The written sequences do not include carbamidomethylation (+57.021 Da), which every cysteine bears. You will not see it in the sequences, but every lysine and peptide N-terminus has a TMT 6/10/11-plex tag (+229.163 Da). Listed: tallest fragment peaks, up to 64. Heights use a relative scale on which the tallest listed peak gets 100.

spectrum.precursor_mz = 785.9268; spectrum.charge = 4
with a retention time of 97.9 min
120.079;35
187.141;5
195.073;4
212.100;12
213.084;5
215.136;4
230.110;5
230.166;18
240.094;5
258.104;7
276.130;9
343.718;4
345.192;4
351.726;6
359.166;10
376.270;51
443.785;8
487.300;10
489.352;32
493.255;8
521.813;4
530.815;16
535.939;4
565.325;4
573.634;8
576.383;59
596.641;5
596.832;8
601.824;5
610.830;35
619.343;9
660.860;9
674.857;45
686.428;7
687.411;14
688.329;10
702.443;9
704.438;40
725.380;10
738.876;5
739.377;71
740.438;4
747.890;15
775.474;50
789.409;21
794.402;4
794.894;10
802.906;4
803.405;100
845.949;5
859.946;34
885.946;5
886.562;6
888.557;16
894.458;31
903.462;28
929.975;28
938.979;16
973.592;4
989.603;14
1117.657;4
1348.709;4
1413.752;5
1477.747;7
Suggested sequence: KDALSSCQEQLSAFQTLAQSLK
Confidence: secure, 99%
Elemental formula: C128[13C]12H233N32[15N]3O43S; Theoretical neutral mass: 3139.7156 Da; Explained intensity: 84%; Bond coverage: 19 of 21; Protein's organism: Mus musculus
Matched peaks:
ion	m/z
immonium F	120.08
int. TL-28	187.14
int. QT-18	212.10
int. TL	215.14
int. QT	230.11
intact tag	230.17
int. QE-18	240.09
int. QE	258.10
int. FQ	276.13
y4-18^2	343.72
b2^2	351.73
y1	376.27
b4^2	443.79
b5^2	487.30
y2	489.35
b6-18^2	521.81
b6^2	530.82
y3	576.38
b7-18^2	601.82
b7^2	610.83
b8^2	674.86
y4-18	686.43
y4-17	687.41
b2	702.44
y4	704.44
b9^2	739.38
y5	775.47
b10-18^2	794.40
b10-17^2	794.89
b10^2	803.41
b11^2	859.95
b4	886.56
y6	888.56
b12-18^2	894.46
b12^2	903.46
b13-18^2	929.98
b13^2	938.98
b5	973.59
y7	989.60
y8	1117.66
b8	1348.71
b9	1477.75

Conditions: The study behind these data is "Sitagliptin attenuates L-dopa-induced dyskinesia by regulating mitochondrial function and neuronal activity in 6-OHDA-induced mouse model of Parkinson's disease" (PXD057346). This sample is of Mus musculus origin. Conditions of this sample: run type: fraction series; material: striatum; mixed conditions: vehicle + L-dopa and sitagliptin + L-dopa; fraction: fraction 01. The protease here was trypsin. Acquired on Orbitrap Exploris 240 with HCD.